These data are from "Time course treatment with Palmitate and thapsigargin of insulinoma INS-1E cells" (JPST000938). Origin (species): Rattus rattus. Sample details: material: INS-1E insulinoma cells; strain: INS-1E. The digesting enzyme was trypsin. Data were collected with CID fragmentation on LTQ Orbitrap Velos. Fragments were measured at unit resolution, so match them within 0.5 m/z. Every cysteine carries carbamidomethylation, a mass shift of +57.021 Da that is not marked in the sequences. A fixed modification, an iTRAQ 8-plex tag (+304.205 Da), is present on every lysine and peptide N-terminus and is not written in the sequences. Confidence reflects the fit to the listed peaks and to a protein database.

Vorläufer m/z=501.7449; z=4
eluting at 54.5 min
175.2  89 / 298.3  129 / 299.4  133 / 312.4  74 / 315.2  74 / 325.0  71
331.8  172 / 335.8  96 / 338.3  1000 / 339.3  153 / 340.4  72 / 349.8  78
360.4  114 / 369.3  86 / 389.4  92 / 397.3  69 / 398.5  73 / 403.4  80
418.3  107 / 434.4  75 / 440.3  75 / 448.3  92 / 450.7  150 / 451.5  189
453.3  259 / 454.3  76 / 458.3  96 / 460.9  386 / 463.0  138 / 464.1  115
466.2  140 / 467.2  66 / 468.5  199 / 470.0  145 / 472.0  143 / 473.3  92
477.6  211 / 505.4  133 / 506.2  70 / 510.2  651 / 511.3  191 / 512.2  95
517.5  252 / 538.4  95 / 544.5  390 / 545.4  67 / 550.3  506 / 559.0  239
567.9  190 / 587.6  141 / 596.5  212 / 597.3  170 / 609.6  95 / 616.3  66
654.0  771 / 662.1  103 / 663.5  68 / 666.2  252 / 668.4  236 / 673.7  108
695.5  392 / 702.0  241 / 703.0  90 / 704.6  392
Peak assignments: 175.2: y1 +R; 338.3: y2 +Y; 453.3: y3 +D; 510.2: y4 +G; 597.3: y5 +S; 299.4: y5++; 349.8: y6++ +T; 505.4: b2 +SL; 668.4: b3 +Y; 403.4: b4++ +H; 460.9: b5++ +D; 517.5: b6++ +I; 567.9: b7++ +T; 596.5: b8++ +G; 654.0: b9++ +D; 704.6: b10++ +T; 695.5: b10-H2O++; 454.3: y3 isotope; 511.3: y4 isotope
Top candidate: SLYHDITGDTSGDYR (confidence 0.99)
Formula: C79[13C]7H130N23[15N]O31
Calculated monoisotopic mass: 2002.9539 Da
Precursor mass error: -1.7 ppm
Intensity explained: 49%
Backbone bonds with an ion: 13 of 14
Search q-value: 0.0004
Neutral mass: 2002.950 Da
Order not fixed by the main ion series: S1-L2